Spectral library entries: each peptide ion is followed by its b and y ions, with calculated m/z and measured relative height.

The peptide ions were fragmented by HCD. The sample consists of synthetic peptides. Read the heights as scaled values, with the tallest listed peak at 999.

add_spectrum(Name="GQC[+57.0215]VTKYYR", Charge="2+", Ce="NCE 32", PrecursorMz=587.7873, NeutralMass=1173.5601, peaks=[(175.1190,170,"y1"),(186.0873,509,"b2"),(338.1823,140,"y2"),(346.1180,420,"b3"),(365.6978,20,"y5^2"),(415.2320,30,"y6^2"),(445.1864,30,"b4"),(495.2473,599,"y7^2"),(501.2456,340,"y3"),(546.2341,30,"b5"),(559.2766,60,"y8^2"),(629.3406,310,"y4"),(730.3882,999,"y5"),(829.4567,539,"y6"),(837.3923,40,"b7"),(989.4873,849,"y7"),(1000.4557,20,"b8")])

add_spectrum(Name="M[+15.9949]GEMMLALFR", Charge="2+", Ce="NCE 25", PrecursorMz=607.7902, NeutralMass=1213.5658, peaks=[(175.1190,120,"y1"),(205.0641,569,"b2"),(322.1874,320,"y2"),(334.1067,849,"b3"),(435.2714,300,"y3"),(441.2404,20,"y7^2"),(465.1472,260,"b4"),(506.3085,649,"y4"),(596.1877,170,"b5"),(619.3926,709,"y5"),(709.2718,120,"b6"),(750.4331,709,"y6"),(780.3089,120,"b7"),(881.4736,999,"y7"),(893.3929,70,"b8"),(1010.5162,210,"y8"),(1040.4613,30,"b9"),(1067.5376,190,"y9")])

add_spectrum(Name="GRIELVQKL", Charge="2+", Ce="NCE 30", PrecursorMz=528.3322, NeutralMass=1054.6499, peaks=[(214.1299,10,"b2"),(260.1969,280,"y2"),(334.7081,40,"b6^2"),(388.2554,40,"y3"),(398.7374,10,"b7^2"),(456.2565,70,"b4"),(462.7849,20,"b8^2"),(487.3239,20,"y4"),(569.3406,270,"b5"),(600.4079,10,"y5"),(668.4090,709,"b6"),(796.4676,999,"b7"),(842.5346,10,"y7"),(924.5625,50,"b8")])

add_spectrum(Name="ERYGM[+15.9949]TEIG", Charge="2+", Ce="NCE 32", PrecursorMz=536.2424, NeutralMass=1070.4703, peaks=[(189.1234,310,"y2"),(286.1510,80,"b2"),(327.1392,30,"b5^2"),(377.6631,60,"b6^2"),(442.1844,30,"b7^2"),(506.2358,60,"b4"),(653.2712,270,"b5"),(754.3188,280,"b6"),(883.3615,999,"b7")])

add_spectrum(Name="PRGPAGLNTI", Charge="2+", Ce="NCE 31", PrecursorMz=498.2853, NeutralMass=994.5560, peaks=[(132.1019,200,"y1"),(233.1496,390,"y2"),(240.1399,20,"b5^2"),(254.1611,130,"b2"),(268.6506,30,"b6^2"),(325.1927,100,"b7^2"),(347.1925,30,"y3"),(382.2141,330,"b8^2"),(432.7379,180,"b9^2"),(479.2725,220,"b5"),(536.2939,589,"b6"),(649.3780,919,"b7"),(763.4210,999,"b8"),(864.4686,120,"b9"),(898.5105,20,"y9")])

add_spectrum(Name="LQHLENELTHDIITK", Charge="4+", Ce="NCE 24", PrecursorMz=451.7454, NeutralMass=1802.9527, peaks=[(147.1128,407,"y1"),(190.1080,37,"b3^2"),(242.1499,74,"b2"),(246.6501,74,"b4^2"),(248.1605,370,"y2"),(311.1714,370,"b5^2"),(361.2445,185,"y3"),(363.7109,407,"y6^2"),(368.1928,185,"b6^2"),(379.2088,629,"b3"),(405.8754,74,"b10^3"),(414.2347,740,"y7^2"),(432.7141,222,"b7^2"),(444.2177,185,"b11^3"),(470.7767,888,"y8^2"),(474.3286,222,"y4"),(475.9243,111,"y12^3"),(492.2929,148,"b4"),(521.6106,518,"y13^3"),(535.2980,407,"y9^2"),(553.2897,444,"b14^3"),(564.2968,851,"y14^3"),(589.3555,444,"y5"),(592.3195,999,"y10^2"),(621.3355,222,"b5"),(656.8408,296,"y11^2"),(665.8229,296,"b11^2"),(713.3828,333,"y12^2"),(722.3650,407,"b12^2"),(726.4145,259,"y6"),(735.3784,111,"b6"),(778.9070,148,"b13^2"),(781.9123,74,"y13^2"),(827.4622,259,"y7"),(864.4210,148,"b7"),(940.5462,74,"y8")])

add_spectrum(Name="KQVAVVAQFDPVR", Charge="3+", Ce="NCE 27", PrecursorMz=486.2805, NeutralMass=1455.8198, peaks=[(175.1190,80,"y1"),(186.1237,70,"y3^2"),(243.6372,20,"y4^2"),(257.1608,10,"b2"),(274.1874,20,"y2"),(313.2052,70,"b6^2"),(317.1714,40,"y5^2"),(348.7238,160,"b7^2"),(356.2292,70,"b3"),(371.2401,999,"y3"),(381.2007,50,"y6^2"),(416.7192,20,"y7^2"),(427.2664,110,"b4"),(486.2671,559,"y4"),(526.3348,889,"b5"),(625.4032,829,"b6"),(633.3355,969,"y5"),(696.4403,310,"b7"),(761.3940,410,"y6"),(824.4988,260,"b8"),(832.4312,250,"y7"),(931.4996,20,"y8")])

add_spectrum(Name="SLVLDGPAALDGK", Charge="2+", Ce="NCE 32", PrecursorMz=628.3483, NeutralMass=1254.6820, peaks=[(147.1128,20,"y1"),(201.1234,999,"b2"),(204.1343,90,"y2"),(300.1918,500,"b3"),(319.1612,140,"y3"),(336.1898,10,"y7^2"),(364.7005,10,"y8^2"),(413.2758,30,"b4"),(432.2453,140,"y4"),(478.7560,10,"y10^2"),(503.2824,110,"y5"),(528.3028,20,"b5"),(574.3195,20,"y6"),(671.3723,200,"y7"),(728.3937,589,"y8"),(843.4207,699,"y9"),(956.5048,569,"y10"),(1055.5731,190,"y11")])

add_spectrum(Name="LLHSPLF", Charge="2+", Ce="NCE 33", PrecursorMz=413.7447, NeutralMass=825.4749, peaks=[(166.0863,999,"y1"),(226.1368,30,"b4^2"),(227.1754,60,"b2"),(274.6632,90,"b5^2"),(279.1703,50,"y2"),(364.2343,380,"b3"),(451.2664,440,"b4"),(548.3191,190,"b5"),(600.3140,100,"y5"),(661.4032,170,"b6")])

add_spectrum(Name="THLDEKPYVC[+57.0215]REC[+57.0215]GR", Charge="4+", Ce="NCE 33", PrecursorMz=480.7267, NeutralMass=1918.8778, peaks=[(239.1139,210,"b2"),(352.1979,50,"b3"),(392.1711,20,"y3"),(399.5148,150,"y9^3"),(419.1764,40,"y6^2"),(442.2131,20,"y10^3"),(467.2249,100,"b4"),(468.7105,140,"y7^2"),(485.2274,20,"y11^3"),(521.2137,20,"y4"),(523.5696,30,"y12^3"),(550.2422,290,"y8^2"),(561.2643,70,"y13^3"),(596.2675,50,"b5"),(598.7686,999,"y9^2"),(606.9506,10,"y14^3"),(662.8161,40,"y10^2"),(727.3374,40,"y11^2"),(784.8508,40,"y12^2")])

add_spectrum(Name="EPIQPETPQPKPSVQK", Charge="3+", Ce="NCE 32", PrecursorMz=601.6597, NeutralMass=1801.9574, peaks=[(147.1128,130,"y1"),(227.1026,350,"b2"),(275.1714,70,"y2"),(374.2398,20,"y3"),(392.2398,60,"y7^2"),(456.2691,30,"y8^2"),(461.2718,20,"y4"),(468.2453,60,"b4"),(504.7955,230,"y9^2"),(555.3193,230,"y10^2"),(558.3246,350,"y5"),(619.8406,60,"y11^2"),(668.3670,999,"y12^2"),(686.4196,30,"y6"),(694.3406,10,"b6"),(715.3698,30,"b13^2"),(783.4723,480,"y7"),(788.9383,10,"y14^2"),(795.3883,40,"b7"),(1008.5837,300,"y9"),(1109.6313,50,"y10"),(1238.6740,10,"y11"),(1335.7267,20,"y12")])

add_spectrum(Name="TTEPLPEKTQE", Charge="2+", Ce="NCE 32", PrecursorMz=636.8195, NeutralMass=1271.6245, peaks=[(148.0604,30,"y1"),(203.1026,150,"b2"),(332.1452,50,"b3"),(366.1821,180,"y6^2"),(429.1980,60,"b4"),(471.2505,80,"y8^2"),(505.2617,120,"y4"),(634.3043,50,"y5"),(731.3570,999,"y6"),(844.4411,70,"y7"),(941.4938,480,"y8"),(1070.5364,60,"y9")])

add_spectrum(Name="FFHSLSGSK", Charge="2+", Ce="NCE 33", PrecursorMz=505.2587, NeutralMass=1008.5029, peaks=[(147.1128,230,"y1"),(234.1448,120,"y2"),(291.1663,110,"y3"),(295.1441,60,"b2"),(358.1903,999,"y7^2"),(378.1983,250,"y4"),(431.7245,230,"y8^2"),(432.2030,260,"b3"),(491.2824,200,"y5"),(519.2350,60,"b4"),(578.3144,869,"y6"),(632.3191,10,"b5"),(715.3734,659,"y7"),(719.3511,10,"b6"),(776.3726,20,"b7"),(862.4418,90,"y8")])